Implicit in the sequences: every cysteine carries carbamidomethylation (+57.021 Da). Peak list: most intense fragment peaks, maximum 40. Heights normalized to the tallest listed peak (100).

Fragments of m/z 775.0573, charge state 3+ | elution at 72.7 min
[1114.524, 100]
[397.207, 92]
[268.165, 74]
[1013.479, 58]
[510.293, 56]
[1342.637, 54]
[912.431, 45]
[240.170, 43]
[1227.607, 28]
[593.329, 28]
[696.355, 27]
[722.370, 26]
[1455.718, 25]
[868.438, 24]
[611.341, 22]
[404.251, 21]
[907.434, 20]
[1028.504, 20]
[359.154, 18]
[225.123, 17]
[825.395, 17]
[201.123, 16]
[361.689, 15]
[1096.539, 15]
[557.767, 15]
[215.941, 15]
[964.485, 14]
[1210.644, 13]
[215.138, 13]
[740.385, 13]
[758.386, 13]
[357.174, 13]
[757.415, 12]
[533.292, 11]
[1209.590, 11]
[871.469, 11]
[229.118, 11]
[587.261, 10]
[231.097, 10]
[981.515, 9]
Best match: [+26.0157]-IQEITEQLDITTSEYEKEK [probable, 90%]
PTMs: an acetaldehyde adduct on the N-terminus
Calculated monoisotopic mass: 2322.1479 Da
Precursor error: +1.0 ppm
Share of listed intensity explained: 90%
Protein: 60 kDa heat shock protein, mitochondrial (Hspd1, P63038)
Residues: 371-389
Order taken from the database: I1-Q2, K17-K19
Fragment annotation:
* 201.123 = int. LD-CO
* 215.138 = int. IT
* 229.118 = int. LD
* 231.097 = int. TE
* 240.170 = a2
* 268.165 = b2
* 357.174 = int. QLD
* 359.154 = int. TEQ
* 397.207 = b3
* 404.251 = y3
* 510.293 = b4
* 533.292 = y4
* 557.767 = y9++
* 593.329 = b5-H2O
* 611.341 = b5
* 696.355 = y5
* 722.370 = b6-H2O
* 740.385 = b6
* 825.395 = y6
* 868.438 = b7
* 907.434 = y15++
* 912.431 = y7
* 964.485 = b8-NH3
* 981.515 = b8
* 1013.479 = y8
* 1028.504 = y17++
* 1096.539 = b9
* 1114.524 = y9
* 1209.590 = y10-H2O
* 1227.607 = y10
* 1342.637 = y11
* 1455.718 = y12

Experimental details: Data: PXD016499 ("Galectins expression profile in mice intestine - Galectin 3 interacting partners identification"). Sample: Mus musculus. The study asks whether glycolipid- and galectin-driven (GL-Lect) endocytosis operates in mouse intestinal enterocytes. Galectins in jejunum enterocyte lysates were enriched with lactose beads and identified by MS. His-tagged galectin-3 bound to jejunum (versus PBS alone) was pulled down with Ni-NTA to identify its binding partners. Sample conditions: strain: C57BL/6; material: jejunum enterocytes. Proteolytic enzyme: trypsin. Fragmented using HCD.